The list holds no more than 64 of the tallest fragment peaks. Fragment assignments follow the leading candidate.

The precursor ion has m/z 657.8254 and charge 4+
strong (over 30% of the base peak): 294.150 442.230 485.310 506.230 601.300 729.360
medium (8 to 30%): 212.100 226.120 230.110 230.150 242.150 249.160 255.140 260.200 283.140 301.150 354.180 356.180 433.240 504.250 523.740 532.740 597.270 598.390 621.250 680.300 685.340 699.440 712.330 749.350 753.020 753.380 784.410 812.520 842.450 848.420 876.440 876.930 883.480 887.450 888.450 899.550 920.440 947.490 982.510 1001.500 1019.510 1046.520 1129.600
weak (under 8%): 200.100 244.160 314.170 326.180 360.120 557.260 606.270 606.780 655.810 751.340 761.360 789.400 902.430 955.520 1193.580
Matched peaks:
200.100 → b3
230.150 → y2-CH4SO
283.140 → b4-H2O
294.150 → y2
301.150 → b4
354.180 → b5-H2O
360.120 → int. PDM[+15.9949]
442.230 → y4-CH4SO
506.230 → y4
557.260 → y5-CH4SO
621.250 → y5
749.350 → y6
789.400 → y13^2
848.420 → y7
947.490 → y8
Sequence: AAGTAPSGAHTEPWTFVVVKDPDM[+15.9949]K, probability 90%
Modified residues: oxidation on M24 | Chemical formula: C117H178N30O37S | Calculated mass: 2627.2690 Da | Mass error: +1.3 ppm | Explained intensity: 32% | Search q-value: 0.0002 | Neutral mass: 2627.272 Da | Stretches of unproven order: A1-G3, A5-E12, P13-V17, P22-D23, M24-K25

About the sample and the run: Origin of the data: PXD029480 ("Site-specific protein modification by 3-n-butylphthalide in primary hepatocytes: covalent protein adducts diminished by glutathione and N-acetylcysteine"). Biological source: Rattus norvegicus. Protein cleavage by trypsin. The spectra were recorded on Q Exactive HF-X.